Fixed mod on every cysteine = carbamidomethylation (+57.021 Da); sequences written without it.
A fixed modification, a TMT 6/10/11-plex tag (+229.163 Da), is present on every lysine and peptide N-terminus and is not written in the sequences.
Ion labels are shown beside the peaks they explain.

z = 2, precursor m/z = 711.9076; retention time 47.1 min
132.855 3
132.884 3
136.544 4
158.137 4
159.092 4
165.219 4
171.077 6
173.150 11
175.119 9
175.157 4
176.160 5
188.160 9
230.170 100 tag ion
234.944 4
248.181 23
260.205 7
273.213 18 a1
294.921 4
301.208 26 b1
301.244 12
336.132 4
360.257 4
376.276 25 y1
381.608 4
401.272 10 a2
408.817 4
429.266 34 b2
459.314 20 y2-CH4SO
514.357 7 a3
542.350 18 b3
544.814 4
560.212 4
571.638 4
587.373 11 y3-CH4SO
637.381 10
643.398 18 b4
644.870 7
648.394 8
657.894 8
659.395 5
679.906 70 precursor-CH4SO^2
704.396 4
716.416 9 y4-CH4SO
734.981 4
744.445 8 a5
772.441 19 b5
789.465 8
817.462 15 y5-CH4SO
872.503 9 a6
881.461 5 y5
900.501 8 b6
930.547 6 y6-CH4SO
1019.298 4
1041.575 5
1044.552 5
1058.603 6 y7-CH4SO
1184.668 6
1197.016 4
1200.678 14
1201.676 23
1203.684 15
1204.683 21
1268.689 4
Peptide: AQLTEQM[Oxidation]K
Confidence: 99%
PTMs: oxidation on M7; Error: +3.7 ppm; Matched intensity: 60%; Bonds covered: 7 of 7; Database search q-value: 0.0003; Neutral mass: 1421.801 Da; Order not fixed by the main ion series: none

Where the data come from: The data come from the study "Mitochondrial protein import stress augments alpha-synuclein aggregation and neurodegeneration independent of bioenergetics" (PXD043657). The sample was taken from Mus musculus. Conditions of this sample: material: spinal cord, Triton X-100 insoluble fraction; extract: 0.5% Triton X-100 insoluble fraction. Protease: trypsin. The instrument was Orbitrap Fusion Lumos.